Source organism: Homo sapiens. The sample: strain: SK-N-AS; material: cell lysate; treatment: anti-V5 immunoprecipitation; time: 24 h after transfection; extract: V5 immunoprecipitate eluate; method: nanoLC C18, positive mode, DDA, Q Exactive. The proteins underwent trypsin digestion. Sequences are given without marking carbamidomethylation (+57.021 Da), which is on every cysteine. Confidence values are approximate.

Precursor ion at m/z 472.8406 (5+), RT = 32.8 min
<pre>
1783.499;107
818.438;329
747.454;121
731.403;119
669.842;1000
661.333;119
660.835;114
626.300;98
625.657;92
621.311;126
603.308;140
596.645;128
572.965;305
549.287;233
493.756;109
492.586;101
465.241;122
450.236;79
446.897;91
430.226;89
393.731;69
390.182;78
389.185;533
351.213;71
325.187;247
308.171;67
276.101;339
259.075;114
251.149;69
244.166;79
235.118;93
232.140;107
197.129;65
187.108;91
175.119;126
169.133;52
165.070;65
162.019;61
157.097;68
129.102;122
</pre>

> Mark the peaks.
175.12,y1 +R
232.14,y2 +G
603.31,y5 +EEL
731.40,y6 +K
818.44,y7 +S
621.31,y11(2+)
669.84,y12(2+) +P
446.90,y12(3+)
492.59,y13(3+) +H
549.29,y15(3+) +GL
572.97,y16(3+) +A
596.65,y17(3+) +A
625.66,y18(3+) +S
276.10,b2 +M[Oxidation]Q
389.19,b3 +L
465.24,y8-17(2+)
660.84,y12-18(2+)
661.33,y12-17(2+)
259.08,b2-17
325.19,b3-64
626.30,b6-18
235.12,internal-HP
251.15,internal-LH
308.17,internal-GLH

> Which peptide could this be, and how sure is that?
#1 M[Oxidation]QLPSAAGLHPTGHQSKEELGR (99%)

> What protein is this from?
Ribosome biogenesis regulatory protein homolog (RRS1, Q15050), residues 199 to 220.

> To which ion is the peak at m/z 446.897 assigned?
That peak, m/z 446.897, is y12(3+): the last 12 residues (PTGHQSKEELGR), charge 3+.

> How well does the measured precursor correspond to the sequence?
By calculation the m/z is 472.8413, which means an error of -1.5 ppm.

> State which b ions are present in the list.
b2 and b3.